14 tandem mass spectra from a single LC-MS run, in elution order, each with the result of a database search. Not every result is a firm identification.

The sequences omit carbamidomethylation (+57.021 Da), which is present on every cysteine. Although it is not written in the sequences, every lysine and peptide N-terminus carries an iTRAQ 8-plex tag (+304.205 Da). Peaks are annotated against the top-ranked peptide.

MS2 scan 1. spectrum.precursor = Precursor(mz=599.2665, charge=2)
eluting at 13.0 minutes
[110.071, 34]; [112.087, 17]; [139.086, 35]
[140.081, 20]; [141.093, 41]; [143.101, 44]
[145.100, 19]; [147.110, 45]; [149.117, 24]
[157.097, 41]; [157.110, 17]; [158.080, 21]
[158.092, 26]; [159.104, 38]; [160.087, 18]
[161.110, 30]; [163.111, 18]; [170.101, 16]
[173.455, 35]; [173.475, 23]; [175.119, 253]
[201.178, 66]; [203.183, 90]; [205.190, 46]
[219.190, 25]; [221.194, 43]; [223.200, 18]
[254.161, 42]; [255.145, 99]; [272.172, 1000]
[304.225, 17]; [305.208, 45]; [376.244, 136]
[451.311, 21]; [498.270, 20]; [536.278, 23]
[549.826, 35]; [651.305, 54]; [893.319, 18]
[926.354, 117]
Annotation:
  175.119 y1
  272.172 y2
  376.244 b1
  536.278 b2
  651.305 b3
  926.354 b5
  157.110 y1-H2O
  158.092 y1-NH3
  254.161 y2-H2O
  255.145 y2-NH3
  112.087 imm R-NH3
Best match: ACDCDPR (toss-up, 55%)

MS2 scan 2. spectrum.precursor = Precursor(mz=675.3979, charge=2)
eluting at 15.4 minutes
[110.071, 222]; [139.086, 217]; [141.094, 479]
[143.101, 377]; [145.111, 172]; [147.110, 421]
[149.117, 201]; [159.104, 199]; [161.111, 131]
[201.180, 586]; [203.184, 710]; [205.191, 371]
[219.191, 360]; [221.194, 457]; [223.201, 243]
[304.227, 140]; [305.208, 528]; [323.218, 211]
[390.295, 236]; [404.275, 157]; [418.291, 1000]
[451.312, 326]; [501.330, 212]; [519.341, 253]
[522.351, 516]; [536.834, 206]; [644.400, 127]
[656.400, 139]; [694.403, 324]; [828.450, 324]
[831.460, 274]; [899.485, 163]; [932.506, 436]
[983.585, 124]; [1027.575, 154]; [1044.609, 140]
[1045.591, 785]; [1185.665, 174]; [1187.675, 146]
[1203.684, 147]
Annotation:
  451.312 y1
  522.351 y2
  932.506 y6
  418.291 b1
  828.450 b5
  899.485 b6
  390.295 a1
  110.071 imm H
Best match: LHSADAK (long shot, 25%)

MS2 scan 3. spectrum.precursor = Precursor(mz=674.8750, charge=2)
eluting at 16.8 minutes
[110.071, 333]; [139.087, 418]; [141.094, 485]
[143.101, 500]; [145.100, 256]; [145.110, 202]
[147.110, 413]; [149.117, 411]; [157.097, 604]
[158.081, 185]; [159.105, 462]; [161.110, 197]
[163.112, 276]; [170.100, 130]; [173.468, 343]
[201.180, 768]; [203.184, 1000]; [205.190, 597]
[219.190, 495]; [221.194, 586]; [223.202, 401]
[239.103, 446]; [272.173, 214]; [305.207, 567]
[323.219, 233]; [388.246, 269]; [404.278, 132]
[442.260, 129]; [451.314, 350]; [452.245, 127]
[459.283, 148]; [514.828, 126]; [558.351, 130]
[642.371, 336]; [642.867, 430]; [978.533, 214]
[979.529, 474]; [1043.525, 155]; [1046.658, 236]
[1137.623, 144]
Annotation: no ion series assigned
Best match: no confident match

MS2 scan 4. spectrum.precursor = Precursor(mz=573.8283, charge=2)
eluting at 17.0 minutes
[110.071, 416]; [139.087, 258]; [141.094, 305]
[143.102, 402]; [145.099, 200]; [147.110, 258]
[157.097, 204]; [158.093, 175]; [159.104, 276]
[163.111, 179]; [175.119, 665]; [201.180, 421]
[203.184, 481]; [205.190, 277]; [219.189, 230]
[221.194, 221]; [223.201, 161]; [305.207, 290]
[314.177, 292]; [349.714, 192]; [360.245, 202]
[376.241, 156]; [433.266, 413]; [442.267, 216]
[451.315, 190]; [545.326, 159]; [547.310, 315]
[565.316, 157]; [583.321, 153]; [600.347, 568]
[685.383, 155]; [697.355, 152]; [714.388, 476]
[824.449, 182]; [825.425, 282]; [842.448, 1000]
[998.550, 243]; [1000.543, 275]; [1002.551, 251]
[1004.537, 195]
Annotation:
  175.119 y1
  600.347 y6
  714.388 y7
  433.266 b1
  547.310 b2
  158.093 y1-NH3
  583.321 y6-NH3
  697.355 y7-NH3
  565.316 p-NH3++
Best match: QNPSLGAR (toss-up, 40%)

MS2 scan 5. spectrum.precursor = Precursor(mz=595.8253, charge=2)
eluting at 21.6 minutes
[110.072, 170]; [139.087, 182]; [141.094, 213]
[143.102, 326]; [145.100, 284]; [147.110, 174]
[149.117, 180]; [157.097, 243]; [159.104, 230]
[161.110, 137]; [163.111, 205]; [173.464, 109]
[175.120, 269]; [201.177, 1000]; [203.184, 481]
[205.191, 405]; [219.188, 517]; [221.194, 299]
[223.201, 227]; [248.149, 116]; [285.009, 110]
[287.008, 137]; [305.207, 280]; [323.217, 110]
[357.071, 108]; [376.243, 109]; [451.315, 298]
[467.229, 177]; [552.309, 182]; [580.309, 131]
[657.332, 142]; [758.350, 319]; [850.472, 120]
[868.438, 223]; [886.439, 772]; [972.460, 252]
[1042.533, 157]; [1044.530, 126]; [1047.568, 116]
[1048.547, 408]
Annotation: no ion series assigned
Best match: no peptide assigned

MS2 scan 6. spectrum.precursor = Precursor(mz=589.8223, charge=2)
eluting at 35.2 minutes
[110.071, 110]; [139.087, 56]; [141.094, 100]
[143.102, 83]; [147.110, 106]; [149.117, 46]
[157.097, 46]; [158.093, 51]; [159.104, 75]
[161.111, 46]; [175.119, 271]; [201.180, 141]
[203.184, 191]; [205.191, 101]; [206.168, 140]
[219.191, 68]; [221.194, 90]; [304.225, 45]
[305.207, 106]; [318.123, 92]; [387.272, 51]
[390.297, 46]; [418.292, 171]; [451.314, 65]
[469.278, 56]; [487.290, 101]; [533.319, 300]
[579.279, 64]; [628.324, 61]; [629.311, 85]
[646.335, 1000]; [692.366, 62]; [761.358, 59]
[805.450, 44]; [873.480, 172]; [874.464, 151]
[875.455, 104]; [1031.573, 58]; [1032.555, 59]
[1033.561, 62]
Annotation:
  175.119 y1
  646.335 y5
  761.358 y6
  418.292 b1
  533.319 b2
  158.093 y1-NH3
  318.123 y2-NH3
  628.324 y5-H2O
  629.311 y5-NH3
  390.297 a1
Best match: IDPTLCR (toss-up, 40%)

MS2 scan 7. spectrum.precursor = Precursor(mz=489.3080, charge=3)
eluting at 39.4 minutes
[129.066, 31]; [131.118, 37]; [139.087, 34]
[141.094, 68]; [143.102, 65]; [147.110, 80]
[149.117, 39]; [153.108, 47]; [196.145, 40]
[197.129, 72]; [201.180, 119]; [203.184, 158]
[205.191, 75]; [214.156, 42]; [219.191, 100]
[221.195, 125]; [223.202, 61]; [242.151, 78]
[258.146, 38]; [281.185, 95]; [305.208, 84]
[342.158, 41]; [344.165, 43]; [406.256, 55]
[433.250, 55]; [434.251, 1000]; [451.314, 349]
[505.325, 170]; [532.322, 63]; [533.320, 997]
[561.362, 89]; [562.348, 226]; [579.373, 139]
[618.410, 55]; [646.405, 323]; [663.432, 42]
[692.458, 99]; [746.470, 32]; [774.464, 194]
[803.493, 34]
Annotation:
  451.314 y1
  579.373 y2
  692.458 y3
  434.251 b1
  533.320 b2
  646.405 b3
  774.464 b4
  561.362 y2-H2O
  562.348 y2-NH3
  803.493 y4-NH3
  406.256 a1
  505.325 a2
  618.410 a3
  746.470 a4
  214.156 IQ-CO internal
  242.151 IQ internal
Best match: EVIQIQK (very likely, 95%)
Formula: C52[13C]14H116N16[15N]2O18; Mass error: -7.1 ppm; Bond coverage: 6 of 6; Species: Sus scrofa

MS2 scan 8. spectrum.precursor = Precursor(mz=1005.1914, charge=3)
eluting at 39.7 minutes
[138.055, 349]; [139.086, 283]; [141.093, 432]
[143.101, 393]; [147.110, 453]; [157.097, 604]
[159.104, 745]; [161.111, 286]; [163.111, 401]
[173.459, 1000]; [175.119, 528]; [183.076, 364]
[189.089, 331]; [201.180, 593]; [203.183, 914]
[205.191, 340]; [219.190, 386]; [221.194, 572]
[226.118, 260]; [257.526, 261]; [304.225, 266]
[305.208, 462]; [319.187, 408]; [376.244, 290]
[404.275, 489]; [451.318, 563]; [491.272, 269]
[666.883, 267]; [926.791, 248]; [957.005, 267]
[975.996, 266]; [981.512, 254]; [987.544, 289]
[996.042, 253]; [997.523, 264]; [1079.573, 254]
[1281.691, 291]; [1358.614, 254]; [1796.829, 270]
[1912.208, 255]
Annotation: no ion series assigned
Best match: no reliable match

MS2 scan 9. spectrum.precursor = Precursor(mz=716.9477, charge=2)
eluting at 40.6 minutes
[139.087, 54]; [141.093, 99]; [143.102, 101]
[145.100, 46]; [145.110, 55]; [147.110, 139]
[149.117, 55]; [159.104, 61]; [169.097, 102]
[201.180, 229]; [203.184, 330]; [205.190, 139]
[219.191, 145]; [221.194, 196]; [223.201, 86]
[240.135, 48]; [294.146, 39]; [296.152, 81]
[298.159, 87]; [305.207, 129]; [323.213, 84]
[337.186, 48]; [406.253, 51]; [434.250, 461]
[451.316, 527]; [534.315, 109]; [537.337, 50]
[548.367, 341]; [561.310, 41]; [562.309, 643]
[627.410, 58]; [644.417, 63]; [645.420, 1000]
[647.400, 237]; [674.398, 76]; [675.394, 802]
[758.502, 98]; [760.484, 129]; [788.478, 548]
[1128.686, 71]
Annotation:
  451.316 y1
  548.367 y2
  645.420 y3
  758.502 y4
  434.250 b1
  562.309 b2
  675.394 b3
  788.478 b4
  627.410 y3-H2O
  534.315 a2
  647.400 a3
  760.484 a4
Best match: EQLLPPK (near certain, 99%)
Formula: C52[13C]14H113N15[15N]2O17; Mass error: -7.1 ppm; Bond coverage: 6 of 6

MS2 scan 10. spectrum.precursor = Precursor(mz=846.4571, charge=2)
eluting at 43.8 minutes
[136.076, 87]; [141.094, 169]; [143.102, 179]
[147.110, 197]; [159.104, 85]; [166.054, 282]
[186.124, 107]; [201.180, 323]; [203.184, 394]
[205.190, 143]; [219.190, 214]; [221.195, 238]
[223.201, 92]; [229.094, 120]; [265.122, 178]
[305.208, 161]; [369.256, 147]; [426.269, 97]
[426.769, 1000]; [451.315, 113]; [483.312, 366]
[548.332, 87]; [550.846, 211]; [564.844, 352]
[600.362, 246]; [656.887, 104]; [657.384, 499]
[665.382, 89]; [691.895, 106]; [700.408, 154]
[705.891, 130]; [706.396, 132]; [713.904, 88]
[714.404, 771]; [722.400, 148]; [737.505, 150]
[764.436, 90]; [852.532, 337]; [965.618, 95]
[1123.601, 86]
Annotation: no ion series assigned
Best match: unassigned

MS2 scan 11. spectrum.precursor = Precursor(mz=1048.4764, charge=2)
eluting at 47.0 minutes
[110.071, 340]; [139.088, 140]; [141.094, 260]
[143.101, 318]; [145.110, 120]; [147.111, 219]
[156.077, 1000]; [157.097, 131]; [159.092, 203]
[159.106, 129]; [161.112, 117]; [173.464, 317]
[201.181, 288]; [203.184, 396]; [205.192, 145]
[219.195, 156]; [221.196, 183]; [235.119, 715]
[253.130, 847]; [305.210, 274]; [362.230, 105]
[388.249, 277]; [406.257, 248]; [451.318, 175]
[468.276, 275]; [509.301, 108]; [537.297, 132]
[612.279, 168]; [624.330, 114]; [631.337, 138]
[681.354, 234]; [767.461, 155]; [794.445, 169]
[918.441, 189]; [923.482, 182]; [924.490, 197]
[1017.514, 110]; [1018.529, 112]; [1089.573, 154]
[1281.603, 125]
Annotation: no ion series assigned
Best match: no reliable match

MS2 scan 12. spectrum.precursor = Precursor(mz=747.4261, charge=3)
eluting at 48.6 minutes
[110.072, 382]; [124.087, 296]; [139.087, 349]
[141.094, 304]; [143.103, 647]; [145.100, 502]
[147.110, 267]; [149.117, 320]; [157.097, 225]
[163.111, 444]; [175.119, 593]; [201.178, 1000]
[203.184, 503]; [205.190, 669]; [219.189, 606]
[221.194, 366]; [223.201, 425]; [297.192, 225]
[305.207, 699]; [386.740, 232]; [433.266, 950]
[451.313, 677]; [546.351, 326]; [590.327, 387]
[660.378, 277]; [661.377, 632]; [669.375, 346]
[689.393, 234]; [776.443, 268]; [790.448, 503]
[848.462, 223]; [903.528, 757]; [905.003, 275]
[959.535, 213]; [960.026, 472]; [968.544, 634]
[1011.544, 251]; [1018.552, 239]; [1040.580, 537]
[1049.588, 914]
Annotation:
  175.119 y1
  590.327 y5
  689.393 y6
  903.528 y8
  1018.552 y9
  790.448 y11++
  433.266 b1
  546.351 b2
  661.377 b3
  669.375 b6++
  776.443 b8++
  660.378 b6-H2O++
Best match: QLDEKDTLVSQLSR (near certain, 99%)
Formula: C82[13C]14H166N26[15N]2O32; Mass error: -3.1 ppm; Bond coverage: 8 of 13

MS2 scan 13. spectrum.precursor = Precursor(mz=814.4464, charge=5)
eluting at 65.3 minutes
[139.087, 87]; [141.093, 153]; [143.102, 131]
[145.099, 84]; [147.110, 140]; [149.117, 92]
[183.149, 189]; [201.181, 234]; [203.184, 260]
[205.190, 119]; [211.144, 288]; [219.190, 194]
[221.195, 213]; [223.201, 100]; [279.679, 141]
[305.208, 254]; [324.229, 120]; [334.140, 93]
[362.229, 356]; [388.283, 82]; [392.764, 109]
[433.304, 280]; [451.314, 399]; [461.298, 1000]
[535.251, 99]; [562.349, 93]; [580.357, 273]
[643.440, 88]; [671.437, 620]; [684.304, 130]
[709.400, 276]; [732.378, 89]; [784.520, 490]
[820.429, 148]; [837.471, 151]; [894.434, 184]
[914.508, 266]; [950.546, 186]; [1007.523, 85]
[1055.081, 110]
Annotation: no ion series assigned
Best match: unidentified

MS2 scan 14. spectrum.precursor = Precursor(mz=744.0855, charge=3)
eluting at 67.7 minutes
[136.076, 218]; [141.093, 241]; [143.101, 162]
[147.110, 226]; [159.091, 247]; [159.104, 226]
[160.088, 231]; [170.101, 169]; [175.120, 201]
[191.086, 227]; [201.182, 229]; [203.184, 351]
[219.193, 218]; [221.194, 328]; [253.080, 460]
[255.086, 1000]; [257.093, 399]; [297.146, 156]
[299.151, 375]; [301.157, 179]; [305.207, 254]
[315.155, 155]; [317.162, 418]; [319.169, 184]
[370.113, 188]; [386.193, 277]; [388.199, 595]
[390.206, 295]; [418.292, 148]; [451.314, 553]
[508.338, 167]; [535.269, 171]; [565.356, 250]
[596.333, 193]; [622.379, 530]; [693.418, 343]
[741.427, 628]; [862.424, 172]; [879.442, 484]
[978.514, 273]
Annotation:
  451.314 y1
  596.333 b3
  879.442 b6
  978.514 b7
  159.091 imm W
Best match: GFSPADVFVQWLQK (very likely, 90%)
Formula: C92[13C]14H160N24[15N]2O26; Mass error: -2.7 ppm; Bond coverage: 4 of 13

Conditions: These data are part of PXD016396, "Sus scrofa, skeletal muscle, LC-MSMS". Sample organism: Sus scrofa domesticus. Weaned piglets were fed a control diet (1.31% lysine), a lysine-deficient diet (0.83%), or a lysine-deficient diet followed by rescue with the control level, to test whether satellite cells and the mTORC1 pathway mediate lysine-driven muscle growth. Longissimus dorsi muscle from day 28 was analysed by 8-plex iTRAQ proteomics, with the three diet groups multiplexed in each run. The sample: run type: fraction series; strain: Duroc x Landrace x Large White crossbred; material: longissimus dorsi skeletal muscle; multiplexed diets: control (1.31% lysine), lysine deficiency (0.83% lysine), lysine rescue, pooled reference; fraction: 14. Digestion protease: trypsin. Measured on Orbitrap Fusion (HCD).